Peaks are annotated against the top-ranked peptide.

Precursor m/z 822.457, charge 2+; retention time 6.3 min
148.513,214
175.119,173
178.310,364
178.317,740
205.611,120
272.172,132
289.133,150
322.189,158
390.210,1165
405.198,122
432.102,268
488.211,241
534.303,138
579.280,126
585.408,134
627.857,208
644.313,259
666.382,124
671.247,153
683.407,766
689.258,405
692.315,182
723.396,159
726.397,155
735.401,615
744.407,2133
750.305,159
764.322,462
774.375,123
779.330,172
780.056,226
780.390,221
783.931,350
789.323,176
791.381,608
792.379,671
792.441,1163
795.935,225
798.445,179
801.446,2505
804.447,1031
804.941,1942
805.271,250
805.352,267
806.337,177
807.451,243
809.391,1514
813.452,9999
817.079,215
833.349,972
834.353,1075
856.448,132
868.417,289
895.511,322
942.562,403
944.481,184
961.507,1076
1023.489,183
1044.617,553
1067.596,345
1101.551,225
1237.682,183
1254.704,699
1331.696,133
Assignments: 175.119 -> y1 +R, 390.210 -> y3 +QS, 961.507 -> y8, 1331.696 -> y11 +RVD, 744.407 -> y12²⁺ +R, 683.407 -> b5, 1254.704 -> b10, 627.857 -> b10²⁺, 735.401 -> b12²⁺ +QS, 488.211 -> y4-NH3, 944.481 -> y8-NH3, 666.382 -> b5-NH3, 1237.682 -> b10-NH3, 726.397 -> b12-H2O²⁺, 813.452 -> p-H2O²⁺
Best candidate: RRRVDQLKSDQSR, 0.90
Chemical formula: C65H118N28O22
Monoisotopic mass: 1642.8975 Da
Bond coverage: 5 of 12
Protein match: Keratin, type II cytoskeletal 1 (KRT1, P04264)
Species: Homo sapiens
Cleavage: one end was not made by the enzyme
Order not shown by the fragments: R3-D5, Q6-D10, Q11-S12

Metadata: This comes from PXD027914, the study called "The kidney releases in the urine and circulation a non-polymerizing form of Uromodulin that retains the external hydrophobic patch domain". The sample comes from Homo sapiens. Sample details: method: Orbitrap Fusion Lumos, chymotrypsin digest, EThcD. Proteins were cut into peptides with chymotrypsin. Fragmentation: HCD.